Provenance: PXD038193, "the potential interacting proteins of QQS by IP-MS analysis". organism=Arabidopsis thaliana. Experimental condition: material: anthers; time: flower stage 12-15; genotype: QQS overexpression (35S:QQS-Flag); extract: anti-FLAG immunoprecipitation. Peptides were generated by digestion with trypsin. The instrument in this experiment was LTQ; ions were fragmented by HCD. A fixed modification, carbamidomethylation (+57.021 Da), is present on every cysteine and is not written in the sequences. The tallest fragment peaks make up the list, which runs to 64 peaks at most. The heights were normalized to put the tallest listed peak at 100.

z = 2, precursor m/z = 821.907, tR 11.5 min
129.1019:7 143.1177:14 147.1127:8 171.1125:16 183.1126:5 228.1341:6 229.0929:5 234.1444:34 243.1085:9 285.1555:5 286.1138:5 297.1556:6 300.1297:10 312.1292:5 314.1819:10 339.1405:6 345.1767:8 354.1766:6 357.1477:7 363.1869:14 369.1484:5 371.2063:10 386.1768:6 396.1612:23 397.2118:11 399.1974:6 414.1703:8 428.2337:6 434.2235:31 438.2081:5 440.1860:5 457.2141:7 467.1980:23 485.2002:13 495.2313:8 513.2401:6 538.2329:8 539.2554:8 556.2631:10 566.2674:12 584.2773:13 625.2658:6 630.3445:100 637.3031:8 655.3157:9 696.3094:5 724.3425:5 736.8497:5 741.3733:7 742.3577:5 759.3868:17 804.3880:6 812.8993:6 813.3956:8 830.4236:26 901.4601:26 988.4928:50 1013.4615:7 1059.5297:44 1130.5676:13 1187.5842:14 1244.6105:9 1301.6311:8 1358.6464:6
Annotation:
- 129.1019: y1-H2O+
- 143.1177: a2+
- 147.1127: y1+
- 171.1125: b2+
- 228.1341: b3+
- 229.0929: GGGG internal
- 234.1444: y2+
- 243.1085: AGGG internal
- 285.1555: b4+
- 345.1767: y3-H2O+
- 363.1869: y3+
- 399.1974: b6+
- 434.2235: y4+
- 438.2081: b7-H2O+
- 495.2313: b8-H2O+
- 513.2401: b8+
- 566.2674: b9-H2O+
- 584.2773: b9+
- 630.3445: y6+
- 637.3031: b10-H2O+
- 655.3157: b10+
- 724.3425: b11-H2O+
- 736.8497: y18++
- 741.3733: y7-H2O+
- 759.3868: y7+
- 812.8993: parent-H2O++
- 813.3956: parent-H2O++ isotope
- 830.4236: y8+
- 901.4601: y9+
- 988.4928: y10+
- 1013.4615: b14+
- 1059.5297: y11+
- 1130.5676: y12+
- 1187.5842: y13+
- 1244.6105: y14+
- 1301.6311: y15+
- 1358.6464: y16+
Assignment: VAGGGGGGAASAAEPVAESK
Match confidence: high
Other candidates: none
Modifications: none | Formula: C67H111N21O27 | Monoisotopic mass: 1641.7958 Da | Intensity explained: 72% | Bond coverage: 17 of 19 | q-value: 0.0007 | Source protein: Large ribosomal subunit protein P2x (RPP2C, Q9LH85) | Peptide ends: one end was not made by the enzyme